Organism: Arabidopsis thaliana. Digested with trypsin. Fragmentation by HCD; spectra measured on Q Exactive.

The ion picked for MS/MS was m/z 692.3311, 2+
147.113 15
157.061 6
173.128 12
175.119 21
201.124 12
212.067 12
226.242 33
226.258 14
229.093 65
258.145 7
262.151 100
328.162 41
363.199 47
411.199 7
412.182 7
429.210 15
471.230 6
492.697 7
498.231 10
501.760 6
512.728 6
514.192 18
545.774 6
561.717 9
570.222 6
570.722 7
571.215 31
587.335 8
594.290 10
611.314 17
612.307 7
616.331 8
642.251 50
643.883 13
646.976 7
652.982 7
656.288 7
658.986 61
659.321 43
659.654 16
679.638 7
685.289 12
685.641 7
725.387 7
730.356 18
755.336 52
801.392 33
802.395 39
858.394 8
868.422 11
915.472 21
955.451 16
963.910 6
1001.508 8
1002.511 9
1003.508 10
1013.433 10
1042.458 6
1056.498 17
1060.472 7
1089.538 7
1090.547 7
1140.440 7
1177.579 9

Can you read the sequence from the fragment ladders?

A neutral mass of 1382.648 Da follows from the precursor at m/z 692.3311 with charge 2+.

From a start of water plus a proton (19.018), the y ions read from the C-terminal end:
y1 175.119: +156.101 = R
y2 262.151: +87.032 = S
y3 363.199: +101.048 = T
y4 514.192: +150.993 = C(+47.98)
y5 571.215: +57.023 = G
y6 642.251: +71.036 = A
y7 755.336: +113.085 = L/I
y8 868.422: +113.086 = L/I
y9 955.451: +87.029 = S
y10 1056.498: +101.047 = T
Step from the final y ion to the whole peptide (MH+): 327.16 = an unassigned stretch

b-ion series, N-terminus onward, starting at 1.007 (a proton):
b2 229.093: +228.086 = tentatively M + P, or N + N, order unknown
b3 328.162: +99.069 = V
b4 429.210: +101.048 = T

Partial sequence: [228.086 Da]VTSLLAGC[Trioxidation]TSR. Read L as L or I.

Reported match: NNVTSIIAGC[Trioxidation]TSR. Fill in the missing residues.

228.086 Da is NN, whose residues add up to 228.086.
Its calculated mass is 1382.646 Da, and the precursor gives 1382.648.

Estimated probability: 90%
Peak labels:
175.119 → y1
262.151 → y2
363.199 → y3
514.192 → y4
571.215 → y5
642.251 → y6
755.336 → y7
868.422 → y8
955.451 → y9
1056.498 → y10
229.093 → b2
328.162 → b3
429.210 → b4
212.067 → b2-NH3
411.199 → b4-H2O
412.182 → b4-NH3
498.231 → b5-H2O
611.314 → b6-H2O
725.387 → b7-NH3
173.128 → VT-CO internal
201.124 → VT internal